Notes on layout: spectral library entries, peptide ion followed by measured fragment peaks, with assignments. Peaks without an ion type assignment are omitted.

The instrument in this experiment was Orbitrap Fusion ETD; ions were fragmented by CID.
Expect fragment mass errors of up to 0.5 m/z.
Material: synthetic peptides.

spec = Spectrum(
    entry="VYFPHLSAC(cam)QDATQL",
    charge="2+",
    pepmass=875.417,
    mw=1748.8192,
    peakList=[(361.27, 10, "y3"), (729.43, 14, "a6"), (744.55, 70, "y13^2"), (757.44, 18, "b6"), (809.97, 100, "b14^2"), (835.39, 23, "y7"), (844.57, 27, "b7"), (866.23, 61, "prec-H2O^2"), (906.41, 9, "y8"), (915.46, 17, "b8"), (1075.44, 14, "b9"), (1203.55, 22, "b10"), (1318.57, 17, "b11"), (1340.59, 23, "y12"), (1389.60, 31, "b12"), (1390.60, 18, "b12+i"), (1490.62, 38, "b13"), (1491.58, 20, "b13+i")]
)
Confidence: 0.99

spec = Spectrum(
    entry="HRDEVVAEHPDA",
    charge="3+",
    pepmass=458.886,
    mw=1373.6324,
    peakList=[(269.69, 24, "b4^2"), (302.12, 44, "y3"), (319.27, 30, "b5^2"), (368.81, 38, "b6^2"), (404.29, 14, "b7^2"), (429.31, 91, "b11^3"), (452.96, 100, "prec-H2O^3"), (537.47, 98, "b9^2"), (568.34, 23, "y5"), (637.35, 30, "b5"), (638.32, 13, "b5+i"), (639.26, 38, "y6"), (640.32, 13, "y6+i"), (738.33, 18, "y7"), (936.40, 13, "b8")]
)
Confidence: 0.99